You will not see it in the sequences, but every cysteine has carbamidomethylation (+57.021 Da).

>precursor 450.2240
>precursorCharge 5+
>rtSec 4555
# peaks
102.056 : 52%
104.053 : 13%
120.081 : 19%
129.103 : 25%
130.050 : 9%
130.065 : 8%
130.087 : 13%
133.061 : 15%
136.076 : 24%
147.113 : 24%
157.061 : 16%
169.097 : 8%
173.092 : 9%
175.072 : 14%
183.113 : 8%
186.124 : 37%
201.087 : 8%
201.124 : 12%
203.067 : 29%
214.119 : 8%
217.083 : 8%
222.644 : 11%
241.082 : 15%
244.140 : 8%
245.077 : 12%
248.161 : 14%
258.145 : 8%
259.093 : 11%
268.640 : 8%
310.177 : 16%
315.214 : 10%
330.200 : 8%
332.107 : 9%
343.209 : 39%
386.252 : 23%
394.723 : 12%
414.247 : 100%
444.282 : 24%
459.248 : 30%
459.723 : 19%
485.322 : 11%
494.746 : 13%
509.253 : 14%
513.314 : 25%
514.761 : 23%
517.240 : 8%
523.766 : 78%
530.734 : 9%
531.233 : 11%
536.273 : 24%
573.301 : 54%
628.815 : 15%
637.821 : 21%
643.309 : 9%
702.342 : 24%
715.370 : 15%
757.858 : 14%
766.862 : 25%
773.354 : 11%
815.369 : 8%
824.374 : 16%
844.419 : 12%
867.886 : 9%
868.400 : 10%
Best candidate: RSVAVSDEEEVEEEAERRK, probability 0.99
Modifications: none; Calculated mass: 2246.0775 Da; Mass error: +2.7 ppm; Protein match: ATPase MORC2 (MORC2, Q9Y6X9); Position in protein: 738-756; Taxon: Homo sapiens; Observed mass: 2246.084 Da
Assigned peaks: imm. E (102.056) | y1-H2O (129.103) | y1-NH3 (130.087) | y1 (147.113) | int. EA-CO (173.092) | int. SD-CO (175.072) | int. EA (201.087) | int. SD (203.067) | int. DE-CO (217.083) | int. EE-H2O (241.082) | b2 (244.140) | int. DE (245.077) | int. SVA (258.145) | int. EE (259.093) | a3 (315.214) | y5++ (330.200) | int. SDE (332.107) | b3 (343.209) | a4 (386.252) | y6++ (394.723) | b4 (414.247) | y7++ (459.248) | a5 (485.322) | b5 (513.314) | y8-H2O++ (514.761) | y8++ (523.766) | y9++ (573.301) | y10-H2O++ (628.815) | y10++ (637.821) | y11++ (702.342) | b7 (715.370) | y12-H2O++ (757.858) | y12++ (766.862) | y13-H2O++ (815.369) | y13++ (824.374) | b8 (844.419) | y14++ (867.886)

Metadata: Organism of origin: Homo sapiens. The sample: material: colorectal tissue, microdissected cells (FFPE); clinical group: cancer. The protease here was trypsin. For these spectra the fragmentation method was HCD.